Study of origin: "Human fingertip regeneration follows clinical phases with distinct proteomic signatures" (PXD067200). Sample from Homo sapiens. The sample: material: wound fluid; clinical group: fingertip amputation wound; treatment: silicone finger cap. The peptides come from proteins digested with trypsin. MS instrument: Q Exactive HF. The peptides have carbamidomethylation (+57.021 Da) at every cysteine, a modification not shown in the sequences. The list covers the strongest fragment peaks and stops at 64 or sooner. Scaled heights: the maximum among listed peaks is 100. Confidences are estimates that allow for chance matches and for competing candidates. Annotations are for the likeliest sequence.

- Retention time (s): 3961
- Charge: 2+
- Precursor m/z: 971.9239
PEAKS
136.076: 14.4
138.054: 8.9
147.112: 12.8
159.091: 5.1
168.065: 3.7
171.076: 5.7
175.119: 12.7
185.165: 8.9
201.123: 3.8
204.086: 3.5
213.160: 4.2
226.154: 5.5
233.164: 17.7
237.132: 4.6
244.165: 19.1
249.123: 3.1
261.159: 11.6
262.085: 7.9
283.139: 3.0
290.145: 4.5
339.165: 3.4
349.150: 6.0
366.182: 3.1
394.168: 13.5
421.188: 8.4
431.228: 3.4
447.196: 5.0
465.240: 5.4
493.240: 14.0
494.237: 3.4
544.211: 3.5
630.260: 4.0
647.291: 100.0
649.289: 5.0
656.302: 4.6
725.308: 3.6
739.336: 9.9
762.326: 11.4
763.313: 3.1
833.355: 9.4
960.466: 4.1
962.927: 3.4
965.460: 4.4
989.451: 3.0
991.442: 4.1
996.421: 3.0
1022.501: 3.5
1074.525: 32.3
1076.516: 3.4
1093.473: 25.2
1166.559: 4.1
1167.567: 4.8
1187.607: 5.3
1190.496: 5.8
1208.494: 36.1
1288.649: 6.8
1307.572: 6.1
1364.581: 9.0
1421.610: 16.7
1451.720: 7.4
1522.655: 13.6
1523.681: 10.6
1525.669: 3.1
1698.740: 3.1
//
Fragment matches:
175.119: y1+
647.291: y5+
762.326: y6+
833.355: y7+
996.421: y8+
1093.473: y9+
1208.494: y10+
1307.572: y11+
1364.581: y12+
1421.610: y13+
1522.655: y14+
261.159: b2+
421.188: b3+
630.260: y5-NH3+
1190.496: y10-H2O+
233.164: a2+
962.927: precursor-H2O++
262.085: int CT
136.076: imm Y
Proposed peptide: FLCTGGVS(+27.99)PYADPNTCR
Reliability: 0.90
Close rivals: none in contention
Modifications: formylation on S8
Elemental formula: C82H123N23O28S2
Share of listed intensity explained: 53%
Bond coverage: 12 of 16
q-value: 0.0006
Taxon: Homo sapiens